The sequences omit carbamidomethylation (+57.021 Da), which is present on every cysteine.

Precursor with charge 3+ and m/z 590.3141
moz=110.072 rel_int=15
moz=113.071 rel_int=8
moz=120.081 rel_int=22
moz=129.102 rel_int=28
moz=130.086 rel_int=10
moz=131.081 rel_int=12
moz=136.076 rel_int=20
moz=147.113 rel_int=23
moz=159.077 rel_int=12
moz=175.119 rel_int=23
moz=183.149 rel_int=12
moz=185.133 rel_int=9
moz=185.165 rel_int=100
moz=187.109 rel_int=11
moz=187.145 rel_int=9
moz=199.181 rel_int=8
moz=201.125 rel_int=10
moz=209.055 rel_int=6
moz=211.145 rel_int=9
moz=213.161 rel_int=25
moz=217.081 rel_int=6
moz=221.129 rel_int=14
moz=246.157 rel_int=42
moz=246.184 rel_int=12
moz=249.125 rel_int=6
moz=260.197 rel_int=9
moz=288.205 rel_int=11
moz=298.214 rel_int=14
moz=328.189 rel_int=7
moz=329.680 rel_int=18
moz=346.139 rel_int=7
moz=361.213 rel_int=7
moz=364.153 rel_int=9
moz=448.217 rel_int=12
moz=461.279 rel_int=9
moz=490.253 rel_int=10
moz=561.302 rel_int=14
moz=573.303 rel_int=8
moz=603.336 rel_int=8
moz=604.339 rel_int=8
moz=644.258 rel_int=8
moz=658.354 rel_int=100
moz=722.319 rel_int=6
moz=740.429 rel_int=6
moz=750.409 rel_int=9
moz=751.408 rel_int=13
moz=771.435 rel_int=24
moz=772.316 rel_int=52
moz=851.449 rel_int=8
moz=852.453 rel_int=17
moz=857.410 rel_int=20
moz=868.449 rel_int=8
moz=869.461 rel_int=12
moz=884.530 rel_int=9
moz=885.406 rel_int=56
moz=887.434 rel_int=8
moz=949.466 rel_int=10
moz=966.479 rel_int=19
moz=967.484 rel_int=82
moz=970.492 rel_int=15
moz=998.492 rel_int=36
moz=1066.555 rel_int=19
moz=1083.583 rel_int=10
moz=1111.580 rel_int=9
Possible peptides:
* [Acetyl]-RDDGTGQLLLPLSDAR - 0.55
Observed mass: 1767.920 Da
Annotated peaks: 175.12 y1 | 246.16 y2 | 329.68 y6(2+) | 448.22 y4 | 561.30 y5 | 644.26 b6 | 658.35 y6 | 771.44 y7 | 772.32 b7 | 857.41 a8 | 884.53 y8 | 885.41 b8 | 970.49 a9 | 998.49 b9 | 1083.58 a10 | 1111.58 b10

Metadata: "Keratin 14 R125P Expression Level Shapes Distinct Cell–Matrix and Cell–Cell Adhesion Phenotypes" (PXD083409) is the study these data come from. The sample comes from Homo sapiens. Cells grown 72 h, crosslinked with DTBP, lysed in RIPA, cell bodies washed off, adhesion complexes scraped, acetone-precipitated, in-gel trypsin digested; nanoLC-MS/MS (UltiMate 3000, Q Exactive HF, 60 min gradient), Mascot/Scaffold spectral counting. Recorded for this sample: material: integrin adhesion complexes from keratinocytes; time: 72 h culture; extract: DTBP-crosslinked integrin adhesion complex isolation, in-gel trypsin digestion. Digestion: trypsin. Instrument used: Q Exactive HF.